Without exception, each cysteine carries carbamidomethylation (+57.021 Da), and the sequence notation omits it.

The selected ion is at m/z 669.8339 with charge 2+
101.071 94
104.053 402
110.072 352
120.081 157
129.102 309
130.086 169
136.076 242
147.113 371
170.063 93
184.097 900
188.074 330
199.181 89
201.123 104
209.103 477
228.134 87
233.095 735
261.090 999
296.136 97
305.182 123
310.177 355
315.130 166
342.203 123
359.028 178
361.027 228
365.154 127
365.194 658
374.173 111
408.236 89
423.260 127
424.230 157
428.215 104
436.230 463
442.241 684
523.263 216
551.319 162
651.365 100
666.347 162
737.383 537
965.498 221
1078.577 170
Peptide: MELK(succ)ADQLYK [0.99]
Modified residues: succinylation on K4
Molecular formula: C59H95N13O20S
Theoretical neutral mass: 1337.6537 Da
Share of listed intensity explained: 49%
Measured neutral mass: 1337.653 Da
Fragment annotation: 101.071 [immonium Q]; 104.053 [immonium M]; 129.102 [y1-H2O]; 130.086 [y1-NH3]; 136.076 [immonium Y]; 147.113 [y1]; 233.095 [a2]; 261.090 [b2]; 310.177 [y2]; 315.130 [internal ADQ]; 342.203 [internal LK(succ)]; 374.173 [b3]; 423.260 [y3]; 428.215 [internal ADQL]; 551.319 [y4]; 666.347 [y5]; 737.383 [y6]; 965.498 [y7]; 1078.577 [y8]

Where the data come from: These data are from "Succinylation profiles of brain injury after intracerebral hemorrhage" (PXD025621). Organism: Mus musculus. The proteins had been digested by trypsin. Spectra from Q Exactive HF, fragmentation method HCD.